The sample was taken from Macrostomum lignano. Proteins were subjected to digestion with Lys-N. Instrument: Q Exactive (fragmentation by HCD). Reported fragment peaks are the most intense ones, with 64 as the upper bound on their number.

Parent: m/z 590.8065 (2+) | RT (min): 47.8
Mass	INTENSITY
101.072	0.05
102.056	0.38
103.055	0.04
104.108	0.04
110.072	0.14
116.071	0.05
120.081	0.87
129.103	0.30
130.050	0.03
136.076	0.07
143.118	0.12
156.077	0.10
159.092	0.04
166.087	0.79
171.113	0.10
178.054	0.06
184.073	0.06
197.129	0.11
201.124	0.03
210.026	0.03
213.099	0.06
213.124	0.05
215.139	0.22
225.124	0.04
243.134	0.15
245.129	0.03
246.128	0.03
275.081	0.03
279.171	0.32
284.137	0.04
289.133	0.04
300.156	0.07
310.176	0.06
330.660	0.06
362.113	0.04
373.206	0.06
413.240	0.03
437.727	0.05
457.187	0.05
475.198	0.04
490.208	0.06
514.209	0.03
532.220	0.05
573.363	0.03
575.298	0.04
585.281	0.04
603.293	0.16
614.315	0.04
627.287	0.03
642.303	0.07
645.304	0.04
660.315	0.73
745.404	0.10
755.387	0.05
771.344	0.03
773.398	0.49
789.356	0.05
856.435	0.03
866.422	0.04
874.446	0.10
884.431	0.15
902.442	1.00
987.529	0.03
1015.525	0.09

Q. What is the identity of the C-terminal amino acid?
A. Phenylalanine, symbol F.

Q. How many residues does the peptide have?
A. Number of residues: 11.

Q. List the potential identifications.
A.
1) KC(cam)GGSLGIEIF: 99%

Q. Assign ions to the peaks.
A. b9 at 902.442 | immonium F at 120.081 | y1 at 166.087 | b7 at 660.315 | b8 at 773.398 | immonium E at 102.056 | y2 at 279.171 | internal IE-28 at 215.139 | b6 at 603.293 | b9-18 at 884.431 | internal IE at 243.134 | internal LG-28 at 143.118 | a9 at 874.446 | internal LG at 171.113 | a8 at 745.404 | b10 at 1015.525 | internal GIE at 300.156 | b7-18 at 642.303 | b5 at 490.208 | b7^2 at 330.660 | b8-18 at 755.387 | internal C(cam)GGS at 362.113 | b6-18 at 585.281 | a6 at 575.298 | b2 at 289.133 | internal IE-18 at 225.124 | internal C(cam)GG at 275.081 | internal SL at 201.124 | a10 at 987.529 | internal LGIE at 413.240

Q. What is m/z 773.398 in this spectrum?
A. What appears at m/z 773.398 is b8, namely the first 8 residues (KCGGSLGI), charge 1+.